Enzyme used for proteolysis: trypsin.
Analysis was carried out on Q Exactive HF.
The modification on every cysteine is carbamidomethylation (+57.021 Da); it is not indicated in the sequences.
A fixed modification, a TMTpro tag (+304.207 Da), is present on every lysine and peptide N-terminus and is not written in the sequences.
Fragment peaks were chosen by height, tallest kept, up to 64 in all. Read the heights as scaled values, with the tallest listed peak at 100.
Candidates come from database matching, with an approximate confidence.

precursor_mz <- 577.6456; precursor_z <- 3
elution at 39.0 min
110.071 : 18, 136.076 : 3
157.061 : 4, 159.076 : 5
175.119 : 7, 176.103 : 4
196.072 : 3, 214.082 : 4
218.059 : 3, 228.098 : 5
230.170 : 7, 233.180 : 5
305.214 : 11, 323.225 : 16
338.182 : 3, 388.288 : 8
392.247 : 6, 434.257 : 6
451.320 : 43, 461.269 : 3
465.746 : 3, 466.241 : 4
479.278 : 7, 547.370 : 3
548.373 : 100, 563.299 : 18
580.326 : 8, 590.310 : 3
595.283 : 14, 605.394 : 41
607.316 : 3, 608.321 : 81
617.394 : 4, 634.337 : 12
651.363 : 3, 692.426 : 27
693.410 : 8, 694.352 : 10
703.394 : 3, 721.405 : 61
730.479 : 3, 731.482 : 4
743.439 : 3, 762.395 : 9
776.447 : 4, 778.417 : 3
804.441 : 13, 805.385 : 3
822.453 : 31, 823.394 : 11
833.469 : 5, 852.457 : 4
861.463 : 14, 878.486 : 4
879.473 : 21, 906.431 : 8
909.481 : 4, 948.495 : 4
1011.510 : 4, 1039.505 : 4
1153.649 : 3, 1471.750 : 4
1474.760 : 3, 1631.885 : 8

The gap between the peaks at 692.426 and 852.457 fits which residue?
The residue matching the gap of 160.031 is cysteine (C) with carbamidomethylation, residue mass 160.031.

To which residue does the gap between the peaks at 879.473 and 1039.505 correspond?
Measured gap 160.032 versus residue mass 160.031: a match to cysteine (C) with carbamidomethylation.

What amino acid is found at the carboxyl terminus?
The residue is lysine (K).

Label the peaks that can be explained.
451.320 -> y1 +K | 548.373 -> y2 +P | 605.394 -> y3 +G | 692.426 -> y4 +S | 852.457 -> y5 +C | 909.481 -> y6 +G | 392.247 -> b1 +S | 479.278 -> b2 +S | 608.321 -> b3 +E | 721.405 -> b4 +L | 822.453 -> b5 +T | 879.473 -> b6 +G | 1039.505 -> b7 +C | 461.269 -> b2-H2O | 590.310 -> b3-H2O | 703.394 -> b4-H2O | 804.441 -> b5-H2O | 861.463 -> b6-H2O | 580.326 -> a3 | 693.410 -> a4 | 1011.510 -> a7 | 159.076 -> int(TG) | 218.059 -> int(GC) | 305.214 -> cleaved tag

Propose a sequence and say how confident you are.
  SSELTGCSGPK (99%)

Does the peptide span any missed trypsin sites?
It has none.

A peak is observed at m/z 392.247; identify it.
The peak at m/z 392.247 is assigned to b1, which represents the first residue (S), charge 1+.